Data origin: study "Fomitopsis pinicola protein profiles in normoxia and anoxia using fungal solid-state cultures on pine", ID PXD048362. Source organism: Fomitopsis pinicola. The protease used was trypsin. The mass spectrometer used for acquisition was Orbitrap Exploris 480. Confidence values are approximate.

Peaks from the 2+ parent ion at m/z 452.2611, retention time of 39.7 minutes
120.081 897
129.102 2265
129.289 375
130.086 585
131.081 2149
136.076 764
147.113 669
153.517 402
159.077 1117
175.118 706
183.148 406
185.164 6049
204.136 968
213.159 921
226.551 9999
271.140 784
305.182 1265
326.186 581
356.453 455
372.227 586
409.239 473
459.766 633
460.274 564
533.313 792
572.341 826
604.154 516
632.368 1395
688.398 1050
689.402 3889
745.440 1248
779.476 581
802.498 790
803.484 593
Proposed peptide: SALESLGVK
Probability: 90%
PTMs: none
Calculated mass: 902.5073 Da
Error: +0.4 ppm
Intensity explained: 21%
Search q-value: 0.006
Neutral mass: 902.508 Da
Residues whose order the peaks leave open: S1-A2, E4-V8
Marked peaks: y1-H2O 129.102, a2 131.081, y6 632.368, y7 745.440, b2 159.077, y1 147.113, y1-NH3 130.086